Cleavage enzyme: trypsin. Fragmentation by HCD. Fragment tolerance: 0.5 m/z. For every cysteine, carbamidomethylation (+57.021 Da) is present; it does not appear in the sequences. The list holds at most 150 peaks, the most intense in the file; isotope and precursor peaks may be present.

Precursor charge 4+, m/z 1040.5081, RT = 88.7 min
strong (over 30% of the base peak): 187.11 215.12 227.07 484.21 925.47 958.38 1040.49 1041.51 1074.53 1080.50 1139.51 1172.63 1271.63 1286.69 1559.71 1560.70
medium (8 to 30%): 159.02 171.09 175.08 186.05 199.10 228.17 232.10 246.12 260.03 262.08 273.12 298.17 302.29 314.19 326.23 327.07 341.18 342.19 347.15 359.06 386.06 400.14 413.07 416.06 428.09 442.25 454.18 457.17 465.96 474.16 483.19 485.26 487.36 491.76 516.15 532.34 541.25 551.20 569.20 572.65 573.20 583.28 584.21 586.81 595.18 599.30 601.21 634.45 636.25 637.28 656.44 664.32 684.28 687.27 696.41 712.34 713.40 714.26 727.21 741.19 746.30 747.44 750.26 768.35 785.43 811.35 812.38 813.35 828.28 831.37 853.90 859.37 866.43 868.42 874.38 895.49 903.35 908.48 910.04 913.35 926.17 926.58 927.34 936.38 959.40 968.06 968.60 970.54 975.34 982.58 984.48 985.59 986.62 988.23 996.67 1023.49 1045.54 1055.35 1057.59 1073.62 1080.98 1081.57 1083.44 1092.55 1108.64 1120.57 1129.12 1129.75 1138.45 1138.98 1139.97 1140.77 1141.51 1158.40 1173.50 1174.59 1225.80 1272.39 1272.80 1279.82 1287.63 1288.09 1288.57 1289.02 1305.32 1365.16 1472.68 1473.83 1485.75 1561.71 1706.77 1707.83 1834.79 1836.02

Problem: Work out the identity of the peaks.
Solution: 175.08 = y1+; 246.12 = y2+; 347.15 = y3+; 484.21 = y4+; 583.28 = y5+; 712.34 = y6+; 811.35 = y7+; 925.47 = y8+; 1139.51 = y10+; 1286.69 = y11+; 1472.68 = y12+; 1559.71 = y13+; 1706.77 = y14+; 1834.79 = y15+; 1080.50 = y18++; 1288.09 = y22++; 215.12 = b2+; 359.06 = b4+; 1172.63 = b11+; 586.81 = b11++; 1271.63 = b12+; 636.25 = b12++; 1485.75 = b14+; 1560.70 = b28++; 341.18 = b4-H2O+; 895.49 = b9-H2O+; 187.11 = a2+; 1045.54 = a10+; 159.02 = W immonium; 485.26 = y4+ iso1; 1173.50 = b11+ iso1; 1287.63 = y11+ iso1; 1707.83 = y14+ iso1

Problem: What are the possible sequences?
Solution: TISGKPEVTCVVVDVGQDDPEVQFSWFVDNVEVHTAR
Reliability: very high, 99%

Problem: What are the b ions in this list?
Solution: b2, b4, b11, b12, b14 and b28.

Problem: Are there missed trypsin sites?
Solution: Count: 0.

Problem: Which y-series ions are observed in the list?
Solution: y1, y2, y3, y4, y5, y6, y7, y8, y10, y11, y12, y13, y14, y15, y18 and y22.

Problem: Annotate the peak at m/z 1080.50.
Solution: The ion y18++ accounts for m/z 1080.50: the last 18 residues (PEVQFSWFVDNVEVHTAR), charge 2+.